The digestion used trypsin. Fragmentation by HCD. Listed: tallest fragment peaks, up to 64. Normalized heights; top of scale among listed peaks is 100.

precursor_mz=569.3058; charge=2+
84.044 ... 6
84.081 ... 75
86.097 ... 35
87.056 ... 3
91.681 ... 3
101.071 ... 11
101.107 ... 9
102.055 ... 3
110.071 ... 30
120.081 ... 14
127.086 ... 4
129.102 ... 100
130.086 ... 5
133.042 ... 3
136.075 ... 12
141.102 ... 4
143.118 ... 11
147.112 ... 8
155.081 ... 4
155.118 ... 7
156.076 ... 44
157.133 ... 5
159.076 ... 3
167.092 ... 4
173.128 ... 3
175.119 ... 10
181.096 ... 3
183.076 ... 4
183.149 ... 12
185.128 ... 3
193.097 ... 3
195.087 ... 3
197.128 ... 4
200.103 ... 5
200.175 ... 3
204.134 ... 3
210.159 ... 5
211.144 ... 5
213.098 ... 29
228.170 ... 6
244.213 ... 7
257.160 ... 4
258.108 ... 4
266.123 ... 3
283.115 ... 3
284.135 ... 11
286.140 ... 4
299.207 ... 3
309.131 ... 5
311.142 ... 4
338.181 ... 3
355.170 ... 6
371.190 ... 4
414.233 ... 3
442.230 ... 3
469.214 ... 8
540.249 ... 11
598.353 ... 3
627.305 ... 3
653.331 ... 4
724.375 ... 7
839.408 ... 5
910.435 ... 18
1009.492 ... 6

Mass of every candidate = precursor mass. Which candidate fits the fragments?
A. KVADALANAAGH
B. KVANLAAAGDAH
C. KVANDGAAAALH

A.

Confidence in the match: high
Assignments: 84.08: imm K-NH3, 86.10: imm L/I, 87.06: imm N, 101.11: a1+, 110.07: imm H, 156.08: y1+, 195.09: y2-H2O+, 200.10: int AAG, 200.18: a2+, 210.16: b2-H2O+, 211.14: b2-NH3+, 213.10: y2+, 228.17: b2+, 258.11: int ADA, 266.12: y3-H2O+, 284.14: y3+, 286.14: int VAD, 299.21: b3+, 355.17: y4+, 371.19: int ADAL, 414.23: b4+, 469.21: y5+, 540.25: y6+, 598.35: b6+, 653.33: y7+, 724.38: y8+, 910.44: y10+, 1009.49: y11+